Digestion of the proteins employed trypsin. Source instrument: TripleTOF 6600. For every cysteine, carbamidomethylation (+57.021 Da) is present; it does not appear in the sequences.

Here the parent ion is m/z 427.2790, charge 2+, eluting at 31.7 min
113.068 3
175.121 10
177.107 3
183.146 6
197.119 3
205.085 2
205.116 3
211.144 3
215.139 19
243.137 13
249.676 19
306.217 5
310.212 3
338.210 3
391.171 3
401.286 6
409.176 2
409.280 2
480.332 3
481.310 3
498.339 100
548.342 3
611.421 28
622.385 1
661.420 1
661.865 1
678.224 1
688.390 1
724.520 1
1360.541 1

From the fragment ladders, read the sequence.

With m/z 427.2790 and charge 2+, the precursor has a neutral mass of 852.543 Da.

y ions read from the C-terminal end; the starting point is water plus a proton (19.018):
y1 175.121: +156.103 = R
y3 401.286: +226.165 = possibly L/I + L/I
y4 498.339: +97.053 = P
y5 611.421: +113.082 = L/I
y6 724.520: +113.099 = L/I
The last y ion falls 129.03 short of MH+, which corresponds to E

Putting the steps together: ELLP(226.165 Da)R. This is not a full sequence. L = Leu or Ile.

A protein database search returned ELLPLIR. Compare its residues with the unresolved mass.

Gap 226.165 -> LI (226.168)
Its calculated mass is 852.543 Da, and the precursor gives 852.543.

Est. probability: 0.99
Peak identities: 175.121 [y1], 211.144 [internal-LP], 215.139 [a2], 243.137 [b2], 249.676 [y4++], 306.217 [y5++], 338.210 [b3-H2O], 401.286 [y3], 480.332 [y4-H2O], 481.310 [y4-NH3], 498.339 [y4], 548.342 [b5-H2O], 611.421 [y5], 661.420 [b6-H2O], 724.520 [y6]